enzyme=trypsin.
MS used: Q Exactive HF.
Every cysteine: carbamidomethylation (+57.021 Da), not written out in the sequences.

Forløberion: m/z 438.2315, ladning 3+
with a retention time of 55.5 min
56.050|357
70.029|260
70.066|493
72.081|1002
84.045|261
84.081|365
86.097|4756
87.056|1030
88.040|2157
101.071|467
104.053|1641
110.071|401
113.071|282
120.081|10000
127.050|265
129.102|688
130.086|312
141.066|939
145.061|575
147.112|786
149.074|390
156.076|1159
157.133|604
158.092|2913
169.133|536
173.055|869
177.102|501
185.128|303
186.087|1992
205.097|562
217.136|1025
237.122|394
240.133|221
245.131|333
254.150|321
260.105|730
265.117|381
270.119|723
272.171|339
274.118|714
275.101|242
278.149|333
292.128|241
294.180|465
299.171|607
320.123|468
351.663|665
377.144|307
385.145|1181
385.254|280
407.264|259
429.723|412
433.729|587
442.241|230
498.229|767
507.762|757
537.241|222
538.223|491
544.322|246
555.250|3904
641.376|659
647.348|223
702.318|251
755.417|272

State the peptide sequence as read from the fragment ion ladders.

With a charge of 3+, the precursor at m/z 438.2315 amounts to 1311.673 Da as a neutral molecule.

y series, read from the C-terminus, beginning at water plus a proton (19.018):
y1 147.112: +128.094 = K
y2 294.180: +147.068 = F
y3 407.264: +113.084 = L/I
y4 544.322: +137.058 = H
y5 641.376: +97.054 = P
y6 755.417: +114.041 = N
From the last y ion up to MH+: 557.26 = unidentified residues

b series, read from the N-terminus, beginning at a proton (1.007):
b2 186.087: +185.080 = a gap that fits A + N, or G + Q (order open)
b3 299.171: +113.084 = L/I

The complement of y 755.417 lies 259.10 from b 299.171: a gap that fits C(+57.02) + V, or M + Q (order open)

Sequence with mass gaps: [185.080 Da]L[259.10 Da]NPHLFK. L = Leu or Ile.

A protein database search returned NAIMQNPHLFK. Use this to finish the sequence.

Gap 185.080 -> NA (185.080)
Gap 259.10 -> MQ (259.099)
Peptide mass: 1311.676 Da (calculated).

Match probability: 99%
Matched peaks:
147.112: y1
294.180: y2
407.264: y3
544.322: y4
641.376: y5
755.417: y6
442.241: y7^2
507.762: y8^2
186.087: b2
299.171: b3
129.102: y1-H2O
130.086: y1-NH3
433.729: y7-NH3^2
87.056: a1
158.092: a2
157.133: internal AI-CO
185.128: internal AI
217.136: internal IM-CO
245.131: internal IM
260.105: internal MQ
70.066: imm P
84.045: imm Q-NH3
84.081: imm K-NH3
86.097: imm L/I
101.071: imm Q
104.053: imm M
110.071: imm H
120.081: imm F